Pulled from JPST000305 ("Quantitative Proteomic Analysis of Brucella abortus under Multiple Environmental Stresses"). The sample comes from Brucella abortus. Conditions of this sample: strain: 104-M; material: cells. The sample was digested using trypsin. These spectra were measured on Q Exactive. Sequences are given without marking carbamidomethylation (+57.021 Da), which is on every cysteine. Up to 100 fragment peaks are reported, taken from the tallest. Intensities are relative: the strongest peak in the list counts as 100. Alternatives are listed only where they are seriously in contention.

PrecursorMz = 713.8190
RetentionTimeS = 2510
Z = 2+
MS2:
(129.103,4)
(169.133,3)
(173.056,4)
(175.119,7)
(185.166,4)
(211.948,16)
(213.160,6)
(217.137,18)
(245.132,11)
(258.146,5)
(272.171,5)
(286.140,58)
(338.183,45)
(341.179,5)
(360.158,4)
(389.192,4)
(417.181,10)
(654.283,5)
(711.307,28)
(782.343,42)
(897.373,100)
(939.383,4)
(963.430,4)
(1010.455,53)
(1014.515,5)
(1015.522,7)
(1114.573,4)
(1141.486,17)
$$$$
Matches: {"GDIMIDAGNSDYR": "high, 99%"}
Modified residues: none | Formula: C58H91N17O23S | Precursor mass error: +2.8 ppm | Backbone bonds with an ion: 9 of 12 | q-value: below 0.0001 | Organism: Brucella abortus | Neutral mass: 1425.623 Da | Residues the ladder does not order: G1-D2, N9-D11
Fragment matches: b2 = 173.06, y1 = 175.12, int. IM-CO = 217.14, int. IM = 245.13, a3 = 258.15, b3 = 286.14, y2 = 338.18, int. DIM = 360.16, b4 = 417.18, y5 = 654.28, y6 = 711.31, y7 = 782.34, y8 = 897.37, y9 = 1010.46, y10 = 1141.49